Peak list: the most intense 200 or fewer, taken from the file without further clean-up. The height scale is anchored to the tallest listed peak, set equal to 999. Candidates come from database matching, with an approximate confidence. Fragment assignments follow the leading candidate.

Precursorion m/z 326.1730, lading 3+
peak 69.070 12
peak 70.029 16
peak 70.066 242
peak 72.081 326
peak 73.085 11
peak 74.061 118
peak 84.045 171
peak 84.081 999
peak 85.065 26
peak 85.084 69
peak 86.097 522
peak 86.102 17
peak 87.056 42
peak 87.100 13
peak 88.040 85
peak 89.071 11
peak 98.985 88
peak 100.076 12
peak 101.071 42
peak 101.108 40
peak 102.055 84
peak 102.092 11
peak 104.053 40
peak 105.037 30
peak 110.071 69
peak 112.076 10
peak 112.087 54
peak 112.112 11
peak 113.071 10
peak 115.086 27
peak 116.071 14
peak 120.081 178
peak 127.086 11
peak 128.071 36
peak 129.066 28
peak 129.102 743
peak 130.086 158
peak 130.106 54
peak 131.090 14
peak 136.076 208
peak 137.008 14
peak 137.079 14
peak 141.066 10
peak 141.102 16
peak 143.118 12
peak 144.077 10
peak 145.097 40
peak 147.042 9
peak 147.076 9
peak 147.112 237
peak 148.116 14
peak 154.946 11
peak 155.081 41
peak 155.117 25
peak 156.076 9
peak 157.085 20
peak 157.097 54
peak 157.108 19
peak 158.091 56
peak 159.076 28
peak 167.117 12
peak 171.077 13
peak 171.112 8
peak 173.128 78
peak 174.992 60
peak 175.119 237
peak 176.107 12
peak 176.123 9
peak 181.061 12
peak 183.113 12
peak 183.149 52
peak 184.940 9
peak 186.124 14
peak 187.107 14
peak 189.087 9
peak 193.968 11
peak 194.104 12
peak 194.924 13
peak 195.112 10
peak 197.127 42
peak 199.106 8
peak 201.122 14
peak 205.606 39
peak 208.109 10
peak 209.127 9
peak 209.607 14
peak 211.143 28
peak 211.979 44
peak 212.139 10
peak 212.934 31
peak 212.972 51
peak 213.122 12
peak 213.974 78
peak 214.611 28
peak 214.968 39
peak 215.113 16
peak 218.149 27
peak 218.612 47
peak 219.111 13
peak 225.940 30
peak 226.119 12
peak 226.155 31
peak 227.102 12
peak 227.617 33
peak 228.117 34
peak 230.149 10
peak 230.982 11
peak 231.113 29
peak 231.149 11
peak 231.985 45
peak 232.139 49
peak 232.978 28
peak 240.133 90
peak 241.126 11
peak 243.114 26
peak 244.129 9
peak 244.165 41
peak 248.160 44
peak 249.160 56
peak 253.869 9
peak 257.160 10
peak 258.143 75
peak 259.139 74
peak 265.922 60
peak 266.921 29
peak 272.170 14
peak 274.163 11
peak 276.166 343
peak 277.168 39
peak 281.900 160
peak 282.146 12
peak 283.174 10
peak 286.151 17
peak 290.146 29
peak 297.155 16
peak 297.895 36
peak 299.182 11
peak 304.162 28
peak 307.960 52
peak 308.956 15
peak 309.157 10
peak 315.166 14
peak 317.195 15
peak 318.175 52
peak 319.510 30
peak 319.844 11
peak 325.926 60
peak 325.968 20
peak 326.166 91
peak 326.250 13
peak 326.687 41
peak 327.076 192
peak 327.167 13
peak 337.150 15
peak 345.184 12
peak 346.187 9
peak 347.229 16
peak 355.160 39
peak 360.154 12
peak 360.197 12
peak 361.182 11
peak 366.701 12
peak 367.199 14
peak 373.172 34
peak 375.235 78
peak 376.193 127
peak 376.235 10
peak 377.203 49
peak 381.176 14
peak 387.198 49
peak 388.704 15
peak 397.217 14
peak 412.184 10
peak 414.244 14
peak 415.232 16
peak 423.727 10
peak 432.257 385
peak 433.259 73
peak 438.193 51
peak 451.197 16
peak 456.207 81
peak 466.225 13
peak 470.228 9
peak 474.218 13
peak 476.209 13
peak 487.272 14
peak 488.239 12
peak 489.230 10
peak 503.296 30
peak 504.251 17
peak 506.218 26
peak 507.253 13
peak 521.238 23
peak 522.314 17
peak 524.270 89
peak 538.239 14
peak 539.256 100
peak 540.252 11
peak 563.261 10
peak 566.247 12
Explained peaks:
72.081 → V immonium
73.085 → V immonium isotope
74.061 → T immonium
84.045 → E-H2O immonium
84.081 → K-NH3 immonium
85.084 → K-NH3 immonium isotope
88.040 → D immonium
101.108 → K immonium
102.055 → a1
112.087 → R-NH3 immonium
157.108 → y1-H2O
158.091 → y1-NH3
175.119 → y1
176.123 → y1 isotope
230.149 → a2
240.133 → b2-H2O
258.143 → b2
259.139 → y2-NH3
276.166 → y2
277.168 → y2 isotope
355.160 → b3-H2O
373.172 → b3
375.235 → y3
376.235 → y3 isotope
414.244 → y4-H2O
415.232 → y4-NH3
432.257 → y4
433.259 → y4 isotope
456.207 → b4-H2O
474.218 → b4
503.296 → y5
Possible peptides: {"EKDTAGVTR": "high"}
PTMs: none
Intensity explained: 36%
Bond coverage: 7 of 8
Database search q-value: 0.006
Protein: Protein phosphatase 1 regulatory subunit (PPP1R12A, I0FRY0)
Precursor neutral mass: 975.497 Da

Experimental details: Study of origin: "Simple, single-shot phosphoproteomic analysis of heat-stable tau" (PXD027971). Species listed for the study: Macaca mulatta and Rattus norvegicus. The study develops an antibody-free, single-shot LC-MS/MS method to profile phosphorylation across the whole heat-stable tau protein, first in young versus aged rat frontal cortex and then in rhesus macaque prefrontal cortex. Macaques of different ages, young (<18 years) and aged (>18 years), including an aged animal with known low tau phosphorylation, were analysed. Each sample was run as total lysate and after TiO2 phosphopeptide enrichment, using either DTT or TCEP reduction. Sample conditions: material: dorsolateral prefrontal cortex; time: 25.3 years of age; age group: aged; extract: heat-stable fraction, total lysate (unenriched). Enzymatic digestion was performed using trypsin. Acquired on Q Exactive.